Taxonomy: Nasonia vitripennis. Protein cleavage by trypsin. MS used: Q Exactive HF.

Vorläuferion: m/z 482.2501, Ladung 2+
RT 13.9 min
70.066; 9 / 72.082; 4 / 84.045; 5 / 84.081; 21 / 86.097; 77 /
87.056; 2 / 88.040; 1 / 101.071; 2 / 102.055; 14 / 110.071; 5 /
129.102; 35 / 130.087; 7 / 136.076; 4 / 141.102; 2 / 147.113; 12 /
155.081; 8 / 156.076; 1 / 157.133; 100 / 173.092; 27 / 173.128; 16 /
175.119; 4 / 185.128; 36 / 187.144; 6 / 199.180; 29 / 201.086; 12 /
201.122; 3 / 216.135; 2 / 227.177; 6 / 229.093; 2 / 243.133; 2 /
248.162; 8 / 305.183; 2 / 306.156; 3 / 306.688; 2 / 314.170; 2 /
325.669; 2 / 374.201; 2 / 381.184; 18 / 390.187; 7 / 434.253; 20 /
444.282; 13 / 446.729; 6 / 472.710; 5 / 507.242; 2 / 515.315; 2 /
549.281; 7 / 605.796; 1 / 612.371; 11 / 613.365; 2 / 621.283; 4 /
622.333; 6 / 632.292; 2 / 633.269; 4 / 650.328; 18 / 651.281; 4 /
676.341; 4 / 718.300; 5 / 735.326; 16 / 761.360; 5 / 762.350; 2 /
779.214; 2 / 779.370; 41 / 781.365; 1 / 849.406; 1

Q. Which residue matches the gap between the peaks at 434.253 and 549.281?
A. Taking the difference yields 115.028, in agreement with aspartate (D), residue mass 115.027.

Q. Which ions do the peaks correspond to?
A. 147.113 -> y(1) +K, 434.253 -> y(3) +MR, 549.281 -> y(4) +D, 650.328 -> y(5) +T, 325.669 -> y(5) 2+, 779.370 -> y(6) +E, 390.187 -> y(6) 2+, 446.729 -> y(7) 2+ +I, 185.128 -> b(2) +AI, 314.170 -> b(3) +E, 129.102 -> y(1)-H2O, 130.087 -> y(1)-NH3, 761.360 -> y(6)-H2O, 762.350 -> y(6)-NH3, 381.184 -> y(6)-H2O 2+, 157.133 -> a(2), 243.133 -> int. IE, 84.045 -> imm E-H2O, 84.081 -> imm K-NH3, 86.097 -> imm L/I, 88.040 -> imm D, 102.055 -> imm E

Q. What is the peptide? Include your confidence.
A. AIETDMRK
Estimated probability: 99%
Other candidates: none close

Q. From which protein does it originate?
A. Trifunctional purine biosynthetic protein adenosine-3 (A0A7M7G3M4), residues 787 to 794.

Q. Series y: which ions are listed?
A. y1, y3, y4, y5, y6 and y7.